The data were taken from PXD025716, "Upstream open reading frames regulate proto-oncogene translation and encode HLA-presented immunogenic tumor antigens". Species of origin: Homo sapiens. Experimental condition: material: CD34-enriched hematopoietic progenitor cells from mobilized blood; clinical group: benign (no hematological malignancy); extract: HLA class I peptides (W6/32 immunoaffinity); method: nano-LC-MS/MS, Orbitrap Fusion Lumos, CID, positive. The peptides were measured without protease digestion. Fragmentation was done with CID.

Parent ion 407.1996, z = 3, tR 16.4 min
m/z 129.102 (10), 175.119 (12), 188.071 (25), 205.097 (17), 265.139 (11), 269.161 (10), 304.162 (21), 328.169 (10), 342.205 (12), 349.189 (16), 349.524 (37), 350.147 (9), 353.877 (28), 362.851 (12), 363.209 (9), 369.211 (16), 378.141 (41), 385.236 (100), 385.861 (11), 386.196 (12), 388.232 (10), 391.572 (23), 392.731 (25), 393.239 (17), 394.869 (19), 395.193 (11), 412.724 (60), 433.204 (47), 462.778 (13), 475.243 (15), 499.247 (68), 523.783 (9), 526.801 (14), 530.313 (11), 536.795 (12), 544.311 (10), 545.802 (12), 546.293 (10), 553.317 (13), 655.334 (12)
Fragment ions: 205.097 is y1, 304.162 is y2, 412.724 is y7++, 378.141 is b3-H2O, 350.147 is b6-H2O++, 499.247 is b9-H2O++
Assignment: EEHPSHKAVW (confidence 0.90)
Elemental formula: C55H78N16O16; Calculated mass: 1218.5782 Da; Error: -1.0 ppm; Matched intensity: 26%; Backbone bonds with an ion: 3 of 9; Source protein: BAG family molecular chaperone regulator 5 (BAG5, Q9UL15); Residues: 361-370; Precursor neutral mass: 1218.577 Da